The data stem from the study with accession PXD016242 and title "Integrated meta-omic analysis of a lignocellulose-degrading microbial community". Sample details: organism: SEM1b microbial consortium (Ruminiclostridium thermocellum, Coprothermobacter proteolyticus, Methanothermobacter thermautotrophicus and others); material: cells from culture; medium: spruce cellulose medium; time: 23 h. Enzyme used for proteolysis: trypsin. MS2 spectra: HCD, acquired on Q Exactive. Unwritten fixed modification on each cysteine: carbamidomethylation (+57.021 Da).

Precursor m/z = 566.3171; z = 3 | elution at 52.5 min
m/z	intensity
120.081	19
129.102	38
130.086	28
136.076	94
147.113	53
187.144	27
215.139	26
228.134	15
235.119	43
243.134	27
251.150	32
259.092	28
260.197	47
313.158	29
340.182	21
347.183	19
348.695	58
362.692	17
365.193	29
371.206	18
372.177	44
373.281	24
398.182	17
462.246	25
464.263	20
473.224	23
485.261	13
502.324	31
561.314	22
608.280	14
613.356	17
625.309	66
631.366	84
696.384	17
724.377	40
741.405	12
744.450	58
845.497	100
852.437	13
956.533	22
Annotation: {"147.11": "y1", "260.20": "y2", "373.28": "y3", "187.14": "y3 2+", "502.32": "y4", "631.37": "y5", "744.45": "y6", "845.50": "y7", "398.18": "b3", "625.31": "b5", "313.16": "b5 2+", "724.38": "b6", "362.69": "b6 2+", "852.44": "b7", "129.10": "y1-H2O", "130.09": "y1-NH3", "613.36": "y5-H2O", "956.53": "y8-NH3", "608.28": "b5-NH3", "696.38": "a6", "215.14": "internal TL", "228.13": "internal LN", "235.12": "internal PH", "243.13": "internal LE", "251.15": "internal HL", "259.09": "internal EE", "365.19": "internal HLN", "372.18": "internal LEE", "462.25": "internal PHLN", "464.26": "internal HLNV", "473.22": "internal TLEE", "485.26": "internal LEEL", "561.31": "internal PHLNV", "136.08": "Imm-Y"}
Assignment: YPHLNVQTLEELLK
Confidence: almost certain, 99%
Modified residues: none | Calculated mass: 1695.9196 Da | Mass error: +5.8 ppm | Share of listed intensity explained: 89% | Backbone bonds with an ion: 10 of 13 | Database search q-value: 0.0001 | From protein: 8-amino-7-oxononanoate synthase (COPRO5265_1289, B5Y9Z4) | Organism: Coprothermobacter proteolyticus | Observed mass: 1695.929 Da | Order taken from the database: Y1-H3, L4-N5